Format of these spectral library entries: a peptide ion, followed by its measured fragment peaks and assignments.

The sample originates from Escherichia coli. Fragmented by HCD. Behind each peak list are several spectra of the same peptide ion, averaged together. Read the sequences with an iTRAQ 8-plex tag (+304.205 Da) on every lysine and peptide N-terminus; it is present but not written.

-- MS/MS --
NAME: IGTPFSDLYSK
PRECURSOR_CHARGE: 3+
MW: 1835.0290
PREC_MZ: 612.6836
#          peak_mz    I          Annotation
===========================================
1          110.07     0.123
2          127.09     0.097
3          136.08     1.000      imm Y
4          139.09     0.098
5          141.09     0.067
6          141.10     0.122
7          143.10     0.131
8          145.10     0.165
9          145.11     0.079
10         147.11     0.135
11         149.12     0.088
12         166.10     0.099
13         175.12     0.089
14         201.13     0.073
15         201.18     0.429
16         203.19     0.112
17         205.19     0.137
18         217.14     0.199      internal PF-CO
19         219.19     0.427
20         221.20     0.096
21         223.20     0.104
22         245.13     0.112      internal PF
23         259.10     0.925
24         261.10     0.473
25         305.21     0.250      cleaved tag
26         328.21     0.107
27         418.30     0.449      b1
28         429.18     0.106
29         447.19     0.212      internal PFSD
30         451.32     0.559      y1
31         475.32     0.188      b2
32         532.34     0.082
33         538.35     0.678      y2
34         548.38     0.124      a3
35         558.36     0.277      b3-H2O
36         576.37     0.557      b3
37         701.42     0.334      y3
38         720.46     0.082
39         1022.55    0.484      b7
40         1135.64    0.088      b8
Probability: 99%